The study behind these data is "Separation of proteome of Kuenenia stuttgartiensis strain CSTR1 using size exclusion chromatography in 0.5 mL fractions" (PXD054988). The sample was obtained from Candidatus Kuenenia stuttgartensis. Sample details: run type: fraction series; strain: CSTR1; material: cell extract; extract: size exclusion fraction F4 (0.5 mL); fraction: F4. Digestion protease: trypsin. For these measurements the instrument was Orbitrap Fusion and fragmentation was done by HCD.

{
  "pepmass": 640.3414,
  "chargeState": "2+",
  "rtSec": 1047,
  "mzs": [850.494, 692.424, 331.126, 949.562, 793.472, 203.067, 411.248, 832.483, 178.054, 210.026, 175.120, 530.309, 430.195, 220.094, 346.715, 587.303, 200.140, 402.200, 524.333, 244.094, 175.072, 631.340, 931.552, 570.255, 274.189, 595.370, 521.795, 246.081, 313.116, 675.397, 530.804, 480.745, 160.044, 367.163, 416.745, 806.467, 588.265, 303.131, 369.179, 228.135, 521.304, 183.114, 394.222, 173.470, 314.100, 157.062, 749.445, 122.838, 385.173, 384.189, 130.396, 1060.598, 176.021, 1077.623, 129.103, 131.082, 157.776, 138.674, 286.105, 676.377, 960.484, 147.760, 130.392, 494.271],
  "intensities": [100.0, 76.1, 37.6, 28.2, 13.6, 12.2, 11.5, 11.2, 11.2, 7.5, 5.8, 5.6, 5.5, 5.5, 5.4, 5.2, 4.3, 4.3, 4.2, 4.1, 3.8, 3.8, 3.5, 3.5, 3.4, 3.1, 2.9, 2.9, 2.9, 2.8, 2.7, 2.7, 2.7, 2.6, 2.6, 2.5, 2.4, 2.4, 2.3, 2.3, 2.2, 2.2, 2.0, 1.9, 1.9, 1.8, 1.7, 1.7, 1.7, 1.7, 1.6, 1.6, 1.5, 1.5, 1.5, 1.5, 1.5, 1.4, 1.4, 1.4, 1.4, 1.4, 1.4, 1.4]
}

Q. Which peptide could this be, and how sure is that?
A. SDQVGTPAIHVR, high

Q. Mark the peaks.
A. 175.120 y1, 274.189 y2, 411.248 y3, 524.333 y4, 595.370 y5, 692.424 y6, 346.715 y6^2, 793.472 y7, 850.494 y8, 949.562 y9, 1077.623 y10, 203.067 b2, 331.126 b3, 430.195 b4, 588.265 b6, 394.222 y3-17, 675.397 y6-17, 832.483 y8-18, 416.745 y8-18^2, 931.552 y9-18, 1060.598 y10-17, 530.309 y10-18^2, 530.804 y10-17^2, 313.116 b3-18, 314.100 b3-17, 570.255 b6-18, 175.072 a2, 303.131 a3, 402.200 a4, 631.340 p-18^2, 200.140 int QV-28, 228.135 int QV, 244.094 int DQ

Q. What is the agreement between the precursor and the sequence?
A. Since the calculated m/z is 640.3413, the error works out to +0.2 ppm.